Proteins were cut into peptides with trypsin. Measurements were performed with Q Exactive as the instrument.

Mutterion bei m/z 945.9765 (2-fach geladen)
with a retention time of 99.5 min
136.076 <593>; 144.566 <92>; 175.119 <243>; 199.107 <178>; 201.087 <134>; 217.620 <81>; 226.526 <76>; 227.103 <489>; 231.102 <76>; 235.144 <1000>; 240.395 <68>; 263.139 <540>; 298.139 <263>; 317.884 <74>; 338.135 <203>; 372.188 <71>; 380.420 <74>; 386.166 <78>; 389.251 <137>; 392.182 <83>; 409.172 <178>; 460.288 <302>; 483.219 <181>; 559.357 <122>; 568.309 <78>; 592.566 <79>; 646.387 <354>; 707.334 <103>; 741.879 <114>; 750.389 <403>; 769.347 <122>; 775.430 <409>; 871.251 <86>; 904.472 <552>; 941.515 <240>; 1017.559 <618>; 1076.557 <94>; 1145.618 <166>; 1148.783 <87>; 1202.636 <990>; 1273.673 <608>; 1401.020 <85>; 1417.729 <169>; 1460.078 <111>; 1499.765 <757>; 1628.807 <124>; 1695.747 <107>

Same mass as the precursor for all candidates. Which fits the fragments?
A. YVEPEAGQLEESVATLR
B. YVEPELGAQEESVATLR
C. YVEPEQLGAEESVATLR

(A)

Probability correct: 0.99
Interpreted peaks:
imm(Y) 136.076
y1+ 175.119
internal EP-CO 199.107
internal EA 201.087
internal EP 227.103
a2+ 235.144
b2+ 263.139
internal PEA 298.139
internal EAGQ 386.166
y3+ 389.251
b3+ 392.182
y4+ 460.288
internal PEAGQ 483.219
y5+ 559.357
y6+ 646.387
y14-NH3++ 741.879
y14++ 750.389
y7+ 775.430
y8+ 904.472
y9+ 1017.559
y10+ 1145.618
y11+ 1202.636
y12+ 1273.673
y14+ 1499.765
y15+ 1628.807